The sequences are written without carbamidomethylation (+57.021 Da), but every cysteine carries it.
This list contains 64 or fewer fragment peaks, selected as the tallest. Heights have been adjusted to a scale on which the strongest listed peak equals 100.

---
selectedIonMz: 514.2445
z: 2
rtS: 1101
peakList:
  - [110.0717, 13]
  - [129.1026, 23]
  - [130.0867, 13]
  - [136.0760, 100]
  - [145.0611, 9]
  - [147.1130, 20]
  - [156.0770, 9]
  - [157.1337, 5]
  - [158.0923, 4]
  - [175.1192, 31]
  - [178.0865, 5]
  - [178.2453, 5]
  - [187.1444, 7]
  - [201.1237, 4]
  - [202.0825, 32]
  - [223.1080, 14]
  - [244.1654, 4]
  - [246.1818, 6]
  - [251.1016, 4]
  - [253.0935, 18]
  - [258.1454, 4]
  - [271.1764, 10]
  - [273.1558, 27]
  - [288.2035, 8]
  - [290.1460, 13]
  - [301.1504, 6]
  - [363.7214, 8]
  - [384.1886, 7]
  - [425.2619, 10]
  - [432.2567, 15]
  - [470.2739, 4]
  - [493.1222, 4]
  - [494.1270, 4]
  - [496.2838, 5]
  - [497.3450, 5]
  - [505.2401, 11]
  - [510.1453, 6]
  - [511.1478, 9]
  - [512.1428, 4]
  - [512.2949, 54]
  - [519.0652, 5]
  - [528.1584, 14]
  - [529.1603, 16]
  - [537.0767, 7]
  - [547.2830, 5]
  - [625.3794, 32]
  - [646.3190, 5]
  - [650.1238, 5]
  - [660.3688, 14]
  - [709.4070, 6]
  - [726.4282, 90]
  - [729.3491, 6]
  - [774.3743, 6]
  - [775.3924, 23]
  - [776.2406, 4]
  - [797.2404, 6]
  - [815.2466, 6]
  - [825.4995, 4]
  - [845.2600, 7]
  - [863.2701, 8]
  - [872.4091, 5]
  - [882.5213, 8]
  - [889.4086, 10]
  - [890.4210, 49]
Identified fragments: {"y(1)": 175.1192, "y(4)": 432.2567, "y(5)": 547.2830, "y(6)": 660.3688, "y(7)": 775.3924, "y(8)": 890.4210, "b(2)": 253.0935, "y(1)-NH3": 158.0923, "y(8)-H2O": 872.4091, "prec-H2O^2+": 505.2401, "internal-TVG": 258.1454, "immonium H": 110.0717}
First choice: HN[Deamidated]DLDTVGR
Confidence: 0.99
Modified residues: deamidation on N2 | Elemental formula: C41H66N14O17 | Theoretical neutral mass: 1026.4730 Da | Mass error: +1.4 ppm | Intensity explained: 22% | Cleavages seen: 6 of 8 | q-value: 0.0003 | Observed mass: 1026.474 Da

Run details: This sample is of Moorella thermoacetica ATCC 39073 origin. Conditions of this sample: strain: ATCC 39073. Enzyme: trypsin. MS instrument: Orbitrap Fusion Lumos | fragmentation: HCD.